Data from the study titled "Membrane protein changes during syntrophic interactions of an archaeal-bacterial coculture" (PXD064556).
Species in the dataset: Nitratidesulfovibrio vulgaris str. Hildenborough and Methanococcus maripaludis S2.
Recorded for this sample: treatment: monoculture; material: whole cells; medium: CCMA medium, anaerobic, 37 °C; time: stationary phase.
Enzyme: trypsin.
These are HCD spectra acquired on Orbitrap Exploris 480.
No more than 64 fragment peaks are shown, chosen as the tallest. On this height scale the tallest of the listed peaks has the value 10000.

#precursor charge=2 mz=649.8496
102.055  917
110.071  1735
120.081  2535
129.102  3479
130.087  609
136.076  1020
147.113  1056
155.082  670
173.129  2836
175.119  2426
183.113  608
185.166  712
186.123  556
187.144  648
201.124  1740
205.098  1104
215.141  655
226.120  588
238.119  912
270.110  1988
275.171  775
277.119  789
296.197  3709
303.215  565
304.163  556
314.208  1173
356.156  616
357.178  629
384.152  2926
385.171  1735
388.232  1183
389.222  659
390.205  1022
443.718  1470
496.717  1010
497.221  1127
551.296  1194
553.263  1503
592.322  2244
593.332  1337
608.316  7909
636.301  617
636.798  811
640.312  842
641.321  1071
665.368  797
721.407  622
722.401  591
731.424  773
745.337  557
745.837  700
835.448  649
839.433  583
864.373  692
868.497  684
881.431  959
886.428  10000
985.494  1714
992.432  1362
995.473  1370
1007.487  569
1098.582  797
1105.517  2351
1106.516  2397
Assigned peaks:
- 175.119: y1
- 304.163: y2
- 886.428: y7
- 443.718: y7 2+
- 985.494: y8
- 1098.582: y9
- 201.124: b2
- 314.208: b3
- 183.113: b2-H2O
- 296.197: b3-H2O
- 173.129: a2
- 357.178: INE internal
- 102.055: immonium E
Likeliest peptide: VTIVPINEEER (90%)
Mods: none; Formula: C56H95N15O20; Share of listed intensity explained: 31%; Protein match: DZANK-type domain-containing protein (MMP1261, Q6LXT6); Organism: Methanococcus maripaludis; Order not shown by the fragments: V1-T2, P5-E9